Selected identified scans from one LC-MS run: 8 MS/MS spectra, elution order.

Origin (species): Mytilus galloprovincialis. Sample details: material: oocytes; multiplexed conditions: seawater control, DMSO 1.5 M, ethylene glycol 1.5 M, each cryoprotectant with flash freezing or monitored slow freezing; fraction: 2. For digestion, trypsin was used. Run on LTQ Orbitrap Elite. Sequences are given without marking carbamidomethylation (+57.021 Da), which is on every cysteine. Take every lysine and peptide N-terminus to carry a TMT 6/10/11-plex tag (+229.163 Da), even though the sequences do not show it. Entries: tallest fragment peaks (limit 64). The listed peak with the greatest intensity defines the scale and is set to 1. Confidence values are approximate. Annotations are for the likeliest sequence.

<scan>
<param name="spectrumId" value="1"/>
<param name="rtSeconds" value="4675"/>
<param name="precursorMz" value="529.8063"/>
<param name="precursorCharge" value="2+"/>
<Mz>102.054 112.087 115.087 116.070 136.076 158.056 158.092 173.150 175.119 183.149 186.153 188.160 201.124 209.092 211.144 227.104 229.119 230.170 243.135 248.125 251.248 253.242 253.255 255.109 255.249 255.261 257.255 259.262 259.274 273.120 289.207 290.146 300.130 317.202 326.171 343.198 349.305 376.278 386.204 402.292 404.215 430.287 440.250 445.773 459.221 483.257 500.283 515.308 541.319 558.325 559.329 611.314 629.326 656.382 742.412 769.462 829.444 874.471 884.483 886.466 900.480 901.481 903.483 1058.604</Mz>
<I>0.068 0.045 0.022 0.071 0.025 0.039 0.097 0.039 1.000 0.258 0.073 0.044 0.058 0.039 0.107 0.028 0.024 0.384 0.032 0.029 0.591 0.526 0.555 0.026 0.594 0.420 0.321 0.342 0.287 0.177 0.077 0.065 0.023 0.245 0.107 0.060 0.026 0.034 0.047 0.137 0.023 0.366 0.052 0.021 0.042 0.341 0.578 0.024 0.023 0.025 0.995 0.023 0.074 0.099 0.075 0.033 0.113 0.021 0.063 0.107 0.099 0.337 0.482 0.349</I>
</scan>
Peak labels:
- 175.119: y1 +R
- 290.146: y2 +D
- 500.283: y4 +PI
- 629.326: y5 +E
- 742.412: y6 +L
- 317.202: b1 +S
- 430.287: b2 +L
- 559.329: b3 +E
- 656.382: b4 +P
- 769.462: b5 +I
- 158.092: y1-NH3
- 273.120: y2-NH3
- 386.204: y3-NH3
- 483.257: y4-NH3
- 611.314: y5-H2O
- 541.319: b3-H2O
- 289.207: a1
- 402.292: a2
- 1058.604: p
- 326.171: int(PID)
- 102.054: immonium E
- 112.087: immonium R-NH3
- 230.170: whole tag
Putative peptide: SLEPIDR
Estimated confidence: confident
Modified residues: only the fixed ones
Monoisotopic mass: 1057.5971 Da
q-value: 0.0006
Order taken from the database: none

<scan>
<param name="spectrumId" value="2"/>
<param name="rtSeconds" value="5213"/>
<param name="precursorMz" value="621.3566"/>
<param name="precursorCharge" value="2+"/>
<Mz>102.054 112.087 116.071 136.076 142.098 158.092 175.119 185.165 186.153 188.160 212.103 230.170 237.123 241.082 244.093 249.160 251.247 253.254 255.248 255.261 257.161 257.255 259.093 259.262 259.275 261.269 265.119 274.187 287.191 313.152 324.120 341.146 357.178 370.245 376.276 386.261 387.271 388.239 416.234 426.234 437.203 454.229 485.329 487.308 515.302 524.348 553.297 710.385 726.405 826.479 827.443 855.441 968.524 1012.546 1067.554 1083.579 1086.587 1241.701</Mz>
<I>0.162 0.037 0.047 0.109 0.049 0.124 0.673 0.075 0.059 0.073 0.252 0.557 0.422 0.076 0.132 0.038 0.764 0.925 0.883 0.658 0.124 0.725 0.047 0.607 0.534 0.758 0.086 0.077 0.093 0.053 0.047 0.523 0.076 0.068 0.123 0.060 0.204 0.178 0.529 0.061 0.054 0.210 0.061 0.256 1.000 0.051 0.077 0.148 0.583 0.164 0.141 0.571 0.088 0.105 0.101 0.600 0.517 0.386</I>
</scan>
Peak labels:
- 175.119: y1 +R
- 274.187: y2 +V
- 387.271: y3 +L
- 826.479: y7
- 287.191: b1 +G
- 416.234: b2 +E
- 515.302: b3 +V
- 726.405: b5 +PN
- 855.441: b6 +E
- 968.524: b7 +L
- 158.092: y1-NH3
- 257.161: y2-NH3
- 370.245: y3-NH3
- 710.385: y6-NH3
- 388.239: a2
- 487.308: a3
- 827.443: a6
- 1241.701: p
- 341.146: int(PNE)
- 357.178: int(NEL)
- 454.229: int(PNEL)
- 553.297: int(PNELV)
- 102.054: immonium E
- 112.087: immonium R-NH3
- 230.170: whole tag
Putative peptide: GEVPNELVR
Estimated confidence: confident
Modified residues: only the fixed ones
Monoisotopic mass: 1240.6978 Da
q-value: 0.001
Order taken from the database: P4-N5

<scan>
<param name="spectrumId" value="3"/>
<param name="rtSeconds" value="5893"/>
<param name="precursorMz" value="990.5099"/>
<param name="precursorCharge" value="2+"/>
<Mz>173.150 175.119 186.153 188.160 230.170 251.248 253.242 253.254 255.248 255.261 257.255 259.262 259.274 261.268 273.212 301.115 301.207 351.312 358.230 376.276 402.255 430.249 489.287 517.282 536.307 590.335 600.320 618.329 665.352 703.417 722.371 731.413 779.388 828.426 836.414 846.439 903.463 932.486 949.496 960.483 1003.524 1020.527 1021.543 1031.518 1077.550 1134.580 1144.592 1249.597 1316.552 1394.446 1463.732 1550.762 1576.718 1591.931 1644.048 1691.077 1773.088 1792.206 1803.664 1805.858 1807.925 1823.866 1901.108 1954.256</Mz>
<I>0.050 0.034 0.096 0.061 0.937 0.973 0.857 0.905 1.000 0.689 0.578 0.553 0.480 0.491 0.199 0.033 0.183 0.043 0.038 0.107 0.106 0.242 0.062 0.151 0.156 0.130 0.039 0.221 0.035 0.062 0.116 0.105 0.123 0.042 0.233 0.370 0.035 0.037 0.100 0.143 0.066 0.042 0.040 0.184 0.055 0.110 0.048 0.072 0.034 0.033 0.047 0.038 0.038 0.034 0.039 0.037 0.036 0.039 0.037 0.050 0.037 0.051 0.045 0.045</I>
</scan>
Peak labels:
- 376.276: y1 +K
- 536.307: y2 +C
- 665.352: y3 +E
- 722.371: y4 +G
- 779.388: y5 +G
- 836.414: y6 +G
- 949.496: y7 +L
- 1020.527: y8 +A
- 1077.550: y9 +G
- 1134.580: y10 +G
- 1249.597: y11 +D
- 1463.732: y13 +TL
- 1550.762: y14 +S
- 301.207: b1 +A
- 430.249: b2 +E
- 517.282: b3 +S
- 618.329: b4 +T
- 731.413: b5 +L
- 846.439: b6 +D
- 903.463: b7 +G
- 960.483: b8 +G
- 1031.518: b9 +A
- 1144.592: b10 +L
- 600.320: b4-H2O
- 828.426: b6-H2O
- 273.212: a1
- 402.255: a2
- 489.287: a3
- 590.335: a4
- 703.417: a5
- 932.486: a8
- 1003.524: a9
- 301.115: int(DGGA)
- 230.170: whole tag
Putative peptide: AESTLDGGALGGGECK
Estimated confidence: confident
Modified residues: only the fixed ones
Monoisotopic mass: 1979.0036 Da
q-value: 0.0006
Order taken from the database: none

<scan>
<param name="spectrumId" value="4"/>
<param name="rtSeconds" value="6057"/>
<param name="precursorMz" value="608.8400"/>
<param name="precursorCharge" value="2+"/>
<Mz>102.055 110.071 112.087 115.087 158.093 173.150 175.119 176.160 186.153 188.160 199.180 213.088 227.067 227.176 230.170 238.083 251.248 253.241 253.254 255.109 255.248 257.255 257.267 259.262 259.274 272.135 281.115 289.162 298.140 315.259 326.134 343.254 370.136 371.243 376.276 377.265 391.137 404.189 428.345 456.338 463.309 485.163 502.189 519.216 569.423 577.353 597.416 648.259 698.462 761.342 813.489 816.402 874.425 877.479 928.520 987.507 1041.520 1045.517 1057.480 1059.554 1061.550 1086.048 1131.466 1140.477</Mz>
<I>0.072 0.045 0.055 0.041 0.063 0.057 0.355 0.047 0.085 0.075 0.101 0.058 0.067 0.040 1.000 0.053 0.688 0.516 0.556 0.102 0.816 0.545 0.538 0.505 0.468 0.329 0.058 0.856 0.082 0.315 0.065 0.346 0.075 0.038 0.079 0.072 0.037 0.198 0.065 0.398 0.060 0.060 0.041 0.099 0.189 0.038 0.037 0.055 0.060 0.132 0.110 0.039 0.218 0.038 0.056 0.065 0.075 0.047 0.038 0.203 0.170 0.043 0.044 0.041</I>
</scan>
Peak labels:
- 175.119: y1 +R
- 289.162: y2 +N
- 404.189: y3 +D
- 519.216: y4 +D
- 648.259: y5 +E
- 761.342: y6 +I
- 874.425: y7 +L
- 343.254: b1 +L
- 456.338: b2 +L
- 569.423: b3 +I
- 698.462: b4 +E
- 813.489: b5 +D
- 928.520: b6 +D
- 158.093: y1-NH3
- 272.135: y2-NH3
- 502.189: y4-NH3
- 315.259: a1
- 428.345: a2
- 102.055: immonium E
- 112.087: immonium R-NH3
- 230.170: whole tag
Putative peptide: LLIEDDNR
Estimated confidence: confident
Modified residues: only the fixed ones
Monoisotopic mass: 1215.6662 Da
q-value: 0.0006
Order taken from the database: none

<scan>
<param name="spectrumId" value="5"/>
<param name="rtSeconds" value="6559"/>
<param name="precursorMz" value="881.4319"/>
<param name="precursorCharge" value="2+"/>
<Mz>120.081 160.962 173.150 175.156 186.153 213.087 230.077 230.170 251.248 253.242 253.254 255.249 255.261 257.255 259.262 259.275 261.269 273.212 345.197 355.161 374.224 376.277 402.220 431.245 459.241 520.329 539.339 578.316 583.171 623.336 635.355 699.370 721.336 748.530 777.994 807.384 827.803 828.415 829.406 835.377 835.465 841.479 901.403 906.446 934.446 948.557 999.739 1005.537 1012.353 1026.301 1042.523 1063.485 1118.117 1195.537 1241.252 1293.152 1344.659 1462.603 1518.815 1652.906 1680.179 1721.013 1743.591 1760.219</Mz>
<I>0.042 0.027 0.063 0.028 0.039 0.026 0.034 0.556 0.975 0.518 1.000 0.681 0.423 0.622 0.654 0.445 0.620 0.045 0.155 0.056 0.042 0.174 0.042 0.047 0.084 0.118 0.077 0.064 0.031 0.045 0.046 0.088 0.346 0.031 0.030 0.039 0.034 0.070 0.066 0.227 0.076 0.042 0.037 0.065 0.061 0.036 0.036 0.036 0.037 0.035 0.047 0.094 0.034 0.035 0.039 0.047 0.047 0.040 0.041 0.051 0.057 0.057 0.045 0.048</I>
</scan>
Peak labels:
- 376.277: y1 +K
- 539.339: y2 +Y
- 699.370: y3 +C
- 828.415: y4 +E
- 345.197: b1 +D
- 402.220: b2 +G
- 459.241: b3 +G
- 721.336: b5 +FD
- 835.377: b6 +N
- 934.446: b7 +V
- 1063.485: b8 +E
- 374.224: a2
- 431.245: a3
- 807.384: a6
- 120.081: immonium F
- 230.170: whole tag
Putative peptide: DGGFDNVECYK
Estimated confidence: confident
Modified residues: only the fixed ones
Monoisotopic mass: 1760.8445 Da
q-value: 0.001
Order taken from the database: F4-D5

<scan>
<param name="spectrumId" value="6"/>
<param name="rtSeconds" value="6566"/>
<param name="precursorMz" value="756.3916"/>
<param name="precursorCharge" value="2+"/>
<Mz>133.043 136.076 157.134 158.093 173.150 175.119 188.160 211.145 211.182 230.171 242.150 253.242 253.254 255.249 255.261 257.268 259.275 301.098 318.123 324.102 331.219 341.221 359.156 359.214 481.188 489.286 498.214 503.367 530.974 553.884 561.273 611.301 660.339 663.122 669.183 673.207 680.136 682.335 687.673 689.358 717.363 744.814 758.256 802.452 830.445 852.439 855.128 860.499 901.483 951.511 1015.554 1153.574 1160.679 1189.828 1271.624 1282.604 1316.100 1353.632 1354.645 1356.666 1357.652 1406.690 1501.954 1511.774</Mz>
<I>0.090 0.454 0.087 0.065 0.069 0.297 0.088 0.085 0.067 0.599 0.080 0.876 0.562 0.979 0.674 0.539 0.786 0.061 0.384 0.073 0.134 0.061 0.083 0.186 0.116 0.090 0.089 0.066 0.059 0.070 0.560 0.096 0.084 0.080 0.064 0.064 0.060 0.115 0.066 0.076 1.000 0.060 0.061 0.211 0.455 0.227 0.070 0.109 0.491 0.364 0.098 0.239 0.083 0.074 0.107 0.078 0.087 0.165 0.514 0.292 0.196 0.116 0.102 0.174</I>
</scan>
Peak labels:
- 175.119: y1 +R
- 498.214: y3 +YC
- 611.301: y4 +L
- 682.335: y5 +A
- 852.439: y7 +GI
- 951.511: y8 +V
- 1153.574: y10 +SD
- 359.214: b1 +E
- 561.273: b3 +SD
- 660.339: b4 +V
- 717.363: b5 +G
- 830.445: b6 +I
- 901.483: b7 +A
- 158.093: y1-NH3
- 318.123: y2-NH3
- 481.188: y3-NH3
- 331.219: a1
- 802.452: a6
- 1511.774: p
- 242.150: int(GIA)
- 341.221: int(VGIA)
- 359.156: int(SDVG)
- 133.043: immonium C(cam)
- 136.076: immonium Y
- 230.171: whole tag
Putative peptide: ESDVGIALYCR
Estimated confidence: confident
Modified residues: only the fixed ones
Monoisotopic mass: 1510.7653 Da
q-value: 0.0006
Order taken from the database: S2-D3, Y9-C10

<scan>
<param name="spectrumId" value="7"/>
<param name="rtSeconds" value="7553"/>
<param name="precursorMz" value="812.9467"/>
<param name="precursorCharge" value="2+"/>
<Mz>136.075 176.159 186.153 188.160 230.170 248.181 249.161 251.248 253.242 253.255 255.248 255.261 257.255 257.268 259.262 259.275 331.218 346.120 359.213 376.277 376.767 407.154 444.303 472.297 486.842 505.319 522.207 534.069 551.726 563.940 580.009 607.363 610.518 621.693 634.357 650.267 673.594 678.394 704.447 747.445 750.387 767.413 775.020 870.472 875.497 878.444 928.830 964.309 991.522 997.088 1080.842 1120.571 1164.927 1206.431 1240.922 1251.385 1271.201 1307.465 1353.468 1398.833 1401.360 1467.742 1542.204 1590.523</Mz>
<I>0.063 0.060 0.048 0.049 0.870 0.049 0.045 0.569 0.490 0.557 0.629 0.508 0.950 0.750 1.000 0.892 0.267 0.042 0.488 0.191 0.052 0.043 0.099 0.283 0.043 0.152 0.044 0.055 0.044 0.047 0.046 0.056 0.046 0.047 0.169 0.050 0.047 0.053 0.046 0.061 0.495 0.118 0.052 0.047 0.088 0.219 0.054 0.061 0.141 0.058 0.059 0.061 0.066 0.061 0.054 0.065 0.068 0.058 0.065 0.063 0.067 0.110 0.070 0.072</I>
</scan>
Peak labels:
- 376.277: y1 +K
- 505.319: y2 +E
- 634.357: y3 +E
- 747.445: y4 +L
- 875.497: y5 +Q
- 359.213: b1 +E
- 472.297: b2 +L
- 750.387: b4 +YD
- 878.444: b5 +Q
- 991.522: b6 +L
- 1120.571: b7 +E
- 331.218: a1
- 444.303: a2
- 607.363: a3
- 407.154: int(YDQ)
- 136.075: immonium Y
- 230.170: whole tag
Putative peptide: ELYDQLEEK
Estimated confidence: confident
Modified residues: only the fixed ones
Monoisotopic mass: 1623.8761 Da
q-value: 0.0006
Order taken from the database: Y3-D4

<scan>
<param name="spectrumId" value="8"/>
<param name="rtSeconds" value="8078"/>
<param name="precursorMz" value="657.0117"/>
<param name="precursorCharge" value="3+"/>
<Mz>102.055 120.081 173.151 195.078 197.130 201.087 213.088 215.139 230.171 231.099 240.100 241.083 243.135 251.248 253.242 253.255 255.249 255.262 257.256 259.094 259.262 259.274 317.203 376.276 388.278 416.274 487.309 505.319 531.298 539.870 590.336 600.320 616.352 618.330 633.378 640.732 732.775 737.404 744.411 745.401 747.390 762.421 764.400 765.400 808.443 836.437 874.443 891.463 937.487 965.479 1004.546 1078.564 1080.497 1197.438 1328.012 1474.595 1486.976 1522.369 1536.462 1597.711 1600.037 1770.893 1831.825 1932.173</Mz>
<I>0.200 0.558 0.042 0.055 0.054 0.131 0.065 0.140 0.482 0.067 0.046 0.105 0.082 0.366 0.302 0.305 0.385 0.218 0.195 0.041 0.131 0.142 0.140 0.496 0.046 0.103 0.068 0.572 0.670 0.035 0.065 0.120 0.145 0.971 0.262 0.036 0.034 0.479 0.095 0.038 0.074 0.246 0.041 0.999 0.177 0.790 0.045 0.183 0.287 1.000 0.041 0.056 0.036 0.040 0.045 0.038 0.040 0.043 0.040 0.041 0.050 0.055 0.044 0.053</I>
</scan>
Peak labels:
- 376.276: y1 +K
- 505.319: y2 +E
- 633.378: y3 +Q
- 762.421: y4 +E
- 891.463: y5 +E
- 1004.546: y6 +I
- 317.203: b1 +S
- 416.274: b2 +V
- 531.298: b3 +D
- 618.330: b4 +S
- 765.400: b5 +F
- 836.437: b6 +A
- 965.479: b7 +E
- 1078.564: b8 +I
- 487.309: y2-H2O
- 616.352: y3-NH3
- 744.411: y4-H2O
- 745.401: y4-NH3
- 874.443: y5-NH3
- 600.320: b4-H2O
- 747.390: b5-H2O
- 388.278: a2
- 590.336: a4
- 737.404: a5
- 808.443: a6
- 937.487: a7
- 201.087: int(AE)
- 215.139: int(EI-CO)
- 231.099: int(EE-CO)
- 241.083: int(EE-H2O)
- 243.135: int(EI)
- 259.094: int(EE)
- 102.055: immonium E
- 120.081: immonium F
- 230.171: whole tag
Putative peptide: SVDSFAEIEEQEK
Estimated confidence: confident
Modified residues: only the fixed ones
Monoisotopic mass: 1968.0093 Da
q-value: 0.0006
Order taken from the database: none